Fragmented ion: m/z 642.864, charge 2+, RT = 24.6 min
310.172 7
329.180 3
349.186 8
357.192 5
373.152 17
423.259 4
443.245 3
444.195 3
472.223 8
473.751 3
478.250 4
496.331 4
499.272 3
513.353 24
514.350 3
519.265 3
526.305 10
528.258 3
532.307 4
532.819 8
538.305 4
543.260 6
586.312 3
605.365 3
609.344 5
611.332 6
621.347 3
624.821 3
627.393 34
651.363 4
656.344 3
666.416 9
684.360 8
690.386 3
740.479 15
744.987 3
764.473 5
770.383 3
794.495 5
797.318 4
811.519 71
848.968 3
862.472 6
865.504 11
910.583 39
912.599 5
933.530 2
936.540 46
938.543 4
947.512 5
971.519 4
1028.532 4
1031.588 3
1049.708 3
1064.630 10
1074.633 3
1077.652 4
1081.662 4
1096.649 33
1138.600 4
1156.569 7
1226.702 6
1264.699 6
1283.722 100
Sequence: (+57.02)-YKATLLDIYK (moderate, 80%)
Identified fragments:
310.172 7 y2
329.180 3 ?
349.186 8 b2
357.192 5 ?
373.152 17 ?
423.259 4 y3
443.245 3 ?
444.195 3 ?
472.223 8 ?
473.751 3 ?
478.250 4 ?
496.331 4 ?
499.272 3 ?
513.353 24 ?
514.350 3 ?
519.265 3 ?
526.305 10 ?
528.258 3 ?
532.307 4 ?
532.819 8 y9++
538.305 4 ?
543.260 6 ?
586.312 3 ?
605.365 3 ?
609.344 5 ?
611.332 6 ?
621.347 3 ?
624.821 3 ?
627.393 34 ?
651.363 4 y5
656.344 3 ?
666.416 9 ?
684.360 8 ?
690.386 3 ?
740.479 15 ?
744.987 3 ?
764.473 5 ?
770.383 3 ?
794.495 5 ?
797.318 4 ?
811.519 71 ?
848.968 3 ?
862.472 6 b7
865.504 11 y7
910.583 39 ?
912.599 5 ?
933.530 2 ?
936.540 46 y8
938.543 4 ?
947.512 5 ?
971.519 4 ?
1028.532 4 ?
1031.588 3 ?
1049.708 3 ?
1064.630 10 y9
1074.633 3 ?
1077.652 4 ?
1081.662 4 ?
1096.649 33 ?
1138.600 4 b9
1156.569 7 ?
1226.702 6 ?
1264.699 6 ?
1283.722 100 ?

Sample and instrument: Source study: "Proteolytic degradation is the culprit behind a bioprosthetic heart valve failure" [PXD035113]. Organism(s): Homo sapiens. The enzyme used for digestion was trypsin. Acquisition was done on maXis.